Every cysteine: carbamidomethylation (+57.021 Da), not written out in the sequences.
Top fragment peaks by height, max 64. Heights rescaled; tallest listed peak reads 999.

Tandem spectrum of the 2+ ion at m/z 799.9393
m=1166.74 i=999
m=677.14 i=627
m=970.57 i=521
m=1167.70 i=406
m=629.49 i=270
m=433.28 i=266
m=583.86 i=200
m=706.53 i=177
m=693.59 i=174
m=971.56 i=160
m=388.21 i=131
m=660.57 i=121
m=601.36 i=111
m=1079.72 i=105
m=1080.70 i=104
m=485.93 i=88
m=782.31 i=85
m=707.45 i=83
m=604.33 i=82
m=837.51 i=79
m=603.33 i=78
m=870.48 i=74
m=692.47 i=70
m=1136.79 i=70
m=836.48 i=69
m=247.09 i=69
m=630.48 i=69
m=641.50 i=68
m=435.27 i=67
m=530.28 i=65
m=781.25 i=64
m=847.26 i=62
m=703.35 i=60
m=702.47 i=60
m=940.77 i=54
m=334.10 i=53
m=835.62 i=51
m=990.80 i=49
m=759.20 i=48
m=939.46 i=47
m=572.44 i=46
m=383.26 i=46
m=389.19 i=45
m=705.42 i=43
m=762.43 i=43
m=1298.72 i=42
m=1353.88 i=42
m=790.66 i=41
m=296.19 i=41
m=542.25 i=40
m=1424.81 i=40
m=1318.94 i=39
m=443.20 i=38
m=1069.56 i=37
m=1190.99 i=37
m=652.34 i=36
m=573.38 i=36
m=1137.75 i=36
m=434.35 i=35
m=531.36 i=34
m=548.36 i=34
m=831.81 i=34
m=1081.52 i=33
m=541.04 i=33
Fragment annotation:
531.36: y5
660.57: y6 +E
970.57: y9 +PNV
485.93: y9++
1166.74: y11 +PV
583.86: y11++
677.14: y12++ +W
247.09: b2 +VF
433.28: b3 +W
530.28: b4 +P
629.49: b5 +V
939.46: b8 +PNV
1424.81: b13
601.36: a5
434.35: b3 iso1
630.48: b5 iso1
971.56: y9 iso1
1167.70: y11 iso1
Possible peptides:
- VFWPVPNVESGLVR (confidence 0.99)
Modified residues: none | Elemental formula: C76H115N19O19 | Mass error: +1.5 ppm | Intensity explained: 59% | Cleavages seen: 7 of 13 | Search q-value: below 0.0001 | Protein match: Ribosomal RNA small subunit methyltransferase A (rsmA, A0A9X5LTZ3) | Position in protein: 201-214 | Organism: Cutibacterium granulosum | Precursor neutral mass: 1597.864 Da | Order not shown by the fragments: V1-F2, P6-V8, S10-V13

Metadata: The analysed material came from Cutibacterium granulosum DSM 20700. The peptides result from digestion with trypsin. Acquired on Orbitrap Fusion Lumos with CID. Fragment masses are of low resolution, good to about 0.5 m/z.